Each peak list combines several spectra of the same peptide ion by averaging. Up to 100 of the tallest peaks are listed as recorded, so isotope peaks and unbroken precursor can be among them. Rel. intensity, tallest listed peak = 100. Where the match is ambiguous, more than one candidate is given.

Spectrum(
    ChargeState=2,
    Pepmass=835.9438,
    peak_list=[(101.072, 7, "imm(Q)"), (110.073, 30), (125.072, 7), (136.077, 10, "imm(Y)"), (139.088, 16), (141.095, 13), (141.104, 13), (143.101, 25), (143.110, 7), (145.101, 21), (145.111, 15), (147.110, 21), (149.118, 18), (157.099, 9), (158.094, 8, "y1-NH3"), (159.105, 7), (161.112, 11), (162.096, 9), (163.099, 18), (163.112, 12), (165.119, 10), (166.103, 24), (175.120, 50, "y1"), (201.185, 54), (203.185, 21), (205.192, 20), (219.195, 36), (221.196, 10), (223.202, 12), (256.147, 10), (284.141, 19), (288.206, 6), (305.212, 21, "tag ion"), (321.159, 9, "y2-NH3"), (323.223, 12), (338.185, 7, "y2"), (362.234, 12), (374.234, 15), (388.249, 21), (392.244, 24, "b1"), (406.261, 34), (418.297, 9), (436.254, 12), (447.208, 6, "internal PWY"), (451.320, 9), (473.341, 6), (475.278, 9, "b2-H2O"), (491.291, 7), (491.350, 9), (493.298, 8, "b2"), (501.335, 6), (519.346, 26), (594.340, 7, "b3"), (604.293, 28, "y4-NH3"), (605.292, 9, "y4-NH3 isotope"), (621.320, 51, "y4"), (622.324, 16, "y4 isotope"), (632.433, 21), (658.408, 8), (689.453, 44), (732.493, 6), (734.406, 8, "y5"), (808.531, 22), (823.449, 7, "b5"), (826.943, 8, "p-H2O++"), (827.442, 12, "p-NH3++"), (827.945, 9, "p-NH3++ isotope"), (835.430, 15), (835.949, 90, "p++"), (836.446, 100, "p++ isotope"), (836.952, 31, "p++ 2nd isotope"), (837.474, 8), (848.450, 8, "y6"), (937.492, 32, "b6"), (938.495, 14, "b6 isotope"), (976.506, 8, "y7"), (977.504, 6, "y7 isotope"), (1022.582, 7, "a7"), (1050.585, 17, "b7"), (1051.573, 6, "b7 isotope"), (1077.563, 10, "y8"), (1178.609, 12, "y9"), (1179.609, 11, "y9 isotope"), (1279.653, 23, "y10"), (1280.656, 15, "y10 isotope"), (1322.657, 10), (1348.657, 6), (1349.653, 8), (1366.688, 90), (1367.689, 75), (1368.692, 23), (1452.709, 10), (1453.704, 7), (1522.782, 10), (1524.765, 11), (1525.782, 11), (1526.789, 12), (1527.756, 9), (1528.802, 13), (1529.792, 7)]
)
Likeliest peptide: [+304.2054]-STTTQNIPWYR [almost certain, 99%]
Modified residues: an iTRAQ 8-plex tag on the N-terminus | Chemical formula: C68[13C]7H115N20[15N]O22 | Calculated monoisotopic mass: 1669.8731 Da | Protein's organism: Escherichia coli | Stretches of unproven order: P8-W9

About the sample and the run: The sample originates from Escherichia coli. Fragmentation: HCD.